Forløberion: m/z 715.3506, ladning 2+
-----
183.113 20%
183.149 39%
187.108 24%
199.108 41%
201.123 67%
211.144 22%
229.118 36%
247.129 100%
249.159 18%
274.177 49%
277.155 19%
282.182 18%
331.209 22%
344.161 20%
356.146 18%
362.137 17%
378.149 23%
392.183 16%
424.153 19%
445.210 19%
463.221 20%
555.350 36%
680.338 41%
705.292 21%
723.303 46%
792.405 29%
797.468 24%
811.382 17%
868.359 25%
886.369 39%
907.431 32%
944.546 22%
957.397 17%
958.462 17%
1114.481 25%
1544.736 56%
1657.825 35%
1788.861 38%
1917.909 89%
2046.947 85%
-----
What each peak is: 247.129 -> y2; 229.118 -> y2-18; 907.431 -> b8; 282.182 -> b3
Shortlist:
1) ALPTYTMEYLDI [strong, 90%]
Mods: none
Calculated mass: 1428.6847 Da
Bonds covered: 3 of 11
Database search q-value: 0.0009
Protein match: U3 small nucleolar RNA-associated protein 8 (UTP8, P53276)
Location: 702-713
Stretches of unproven order: A1-P3, T4-E8, Y9-L10, D11-I12

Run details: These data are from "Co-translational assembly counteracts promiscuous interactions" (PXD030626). The sample is from Saccharomyces cerevisiae. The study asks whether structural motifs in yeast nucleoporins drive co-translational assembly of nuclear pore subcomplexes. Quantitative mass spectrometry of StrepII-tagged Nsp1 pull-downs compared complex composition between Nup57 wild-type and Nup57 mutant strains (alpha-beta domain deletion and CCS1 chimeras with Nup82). Experimental condition: material: affinity pull-down eluate. Proteins were subjected to digestion with trypsin. Acquisition instrument: Orbitrap Fusion Lumos. These are deconvoluted peaks, so an ion of higher charge, the precursor included, can appear at its 1+ m/z.